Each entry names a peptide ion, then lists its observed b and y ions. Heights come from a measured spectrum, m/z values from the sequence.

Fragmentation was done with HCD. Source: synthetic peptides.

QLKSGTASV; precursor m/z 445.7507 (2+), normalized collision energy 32
118.086 / 640 "y1"
205.118 / 999 "y2"
242.150 / 41 "b2"
276.155 / 32 "y3"
343.695 / 24 "b7++"
370.245 / 23 "b3"
387.211 / 33 "b8++"
457.277 / 15 "b4"
615.346 / 99 "b6"
649.352 / 109 "y7"
686.383 / 186 "b7"
762.436 / 29 "y8"
773.415 / 84 "b8"

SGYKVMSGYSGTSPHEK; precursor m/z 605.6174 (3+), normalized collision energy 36
145.061 / 169 "b2"
147.113 / 153 "y1"
207.111 / 688 "y3++"
276.155 / 134 "y2"
308.124 / 111 "b3"
413.214 / 398 "y3"
421.704 / 69 "y8++"
436.219 / 57 "b4"
510.267 / 903 "y4"
535.287 / 216 "b5"
597.299 / 373 "y5"
666.328 / 363 "b6"
698.347 / 265 "y6"
753.360 / 70 "b7"
755.368 / 792 "y7"
810.381 / 687 "b8"
842.400 / 999 "y8"
973.445 / 120 "b9"

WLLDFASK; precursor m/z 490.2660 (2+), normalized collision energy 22
147.113 / 31 "y1"
234.145 / 63 "y2"
284.142 / 7 "y5++"
300.171 / 467 "b2"
305.182 / 34 "y3"
340.684 / 4 "y6++"
397.226 / 6 "y7++"
413.255 / 31 "b3"
452.250 / 75 "y4"
528.282 / 13 "b4"
567.277 / 146 "y5"
675.350 / 2 "b5"
680.361 / 999 "y6"
746.387 / 2 "b6"
793.445 / 212 "y7"
833.419 / 2 "b7"

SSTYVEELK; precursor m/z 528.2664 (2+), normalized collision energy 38
147.113 / 999 "y1"
175.071 / 272 "b2"
260.197 / 770 "y2"
389.239 / 198 "y3"
518.282 / 453 "y4"
617.350 / 743 "y5"
780.414 / 471 "y6"
881.461 / 246 "y7"

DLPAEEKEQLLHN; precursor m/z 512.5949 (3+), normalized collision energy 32
133.061 / 350 "y1"
229.118 / 284 "b2"
270.120 / 455 "y2"
326.171 / 24 "b3"
383.204 / 183 "y3"
441.246 / 76 "y7++"
496.288 / 131 "y4"
505.767 / 181 "y8++"
570.288 / 230 "y9++"
605.807 / 828 "y10++"
624.346 / 83 "y5"
654.333 / 999 "y11++"
753.389 / 144 "y6"
881.484 / 79 "y7"
1010.527 / 65 "y8"
1139.569 / 48 "y9"
1210.606 / 26 "y10"

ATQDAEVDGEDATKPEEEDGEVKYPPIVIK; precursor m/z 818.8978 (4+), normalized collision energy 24
147.113 / 85 "y1"
173.092 / 228 "b2"
260.197 / 99 "y2"
416.178 / 202 "b4"
487.215 / 127 "b5"
528.844 / 80 "y9++"
616.257 / 108 "b6"
621.876 / 148 "y11++"
657.354 / 77 "y17+++"
715.326 / 103 "b7"
829.518 / 102 "y7"
853.422 / 601 "y23+++"
886.445 / 779 "y24+++"
921.480 / 277 "y16++"
929.459 / 770 "y25+++"
953.138 / 653 "y26+++"
991.480 / 999 "y27+++"
1034.166 / 492 "y28+++"

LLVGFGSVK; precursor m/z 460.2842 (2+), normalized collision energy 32
147.113 / 210 "y1"
227.175 / 531 "b2"
390.235 / 81 "y4"
537.303 / 91 "y5"
594.325 / 519 "y6"
693.393 / 999 "y7"
806.477 / 204 "y8"